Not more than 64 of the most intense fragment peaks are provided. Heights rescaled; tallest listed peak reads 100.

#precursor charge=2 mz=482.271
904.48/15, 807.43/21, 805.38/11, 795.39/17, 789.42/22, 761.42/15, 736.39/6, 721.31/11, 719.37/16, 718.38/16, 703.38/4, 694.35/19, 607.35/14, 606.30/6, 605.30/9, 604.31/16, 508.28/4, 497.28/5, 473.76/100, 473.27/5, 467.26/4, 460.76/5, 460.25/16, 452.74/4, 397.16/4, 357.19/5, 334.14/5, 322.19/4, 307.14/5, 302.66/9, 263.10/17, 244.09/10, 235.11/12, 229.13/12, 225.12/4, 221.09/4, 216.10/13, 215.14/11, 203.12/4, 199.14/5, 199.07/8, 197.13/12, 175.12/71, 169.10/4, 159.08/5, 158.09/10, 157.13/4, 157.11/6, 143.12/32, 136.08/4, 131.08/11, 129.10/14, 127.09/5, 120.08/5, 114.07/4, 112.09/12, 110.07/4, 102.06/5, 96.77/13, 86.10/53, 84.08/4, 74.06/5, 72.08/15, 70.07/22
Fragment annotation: y1 +R 175.12 | y5 607.35 | y6 +E 736.39 | y7 +A 807.43 | b3 +RAE 357.19 | b5 +FT 605.30 | b6 +L 718.38 | b7 +A 789.42 | y1-H2O 157.11 | y1-NH3 158.09 | y2-NH3 229.13 | y6-NH3 719.37 | a7 761.42 | prec-H2O^2 473.27 | prec-NH3^2 473.76 | internal TL-H2O 197.13 | internal TL 215.14 | imm(T) 74.06 | imm(L/I) 86.10 | imm(E) 102.06 | imm(R-NH3) 112.09 | imm(F) 120.08
Likeliest peptide: RAEFTLAR, 99%
Elemental formula: C42H70N14O12; Share of listed intensity explained: 53%; Bonds covered: 6 of 7; Precursor neutral mass: 962.527 Da; Residues whose order the peaks leave open: F4-T5

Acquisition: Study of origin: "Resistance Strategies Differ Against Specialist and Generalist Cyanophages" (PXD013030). Sample conditions: organism: Synechococcus; treatment: cyanophage infection. The digest was prepared with trypsin. The spectra come from Q Exactive, and fragmentation was by HCD.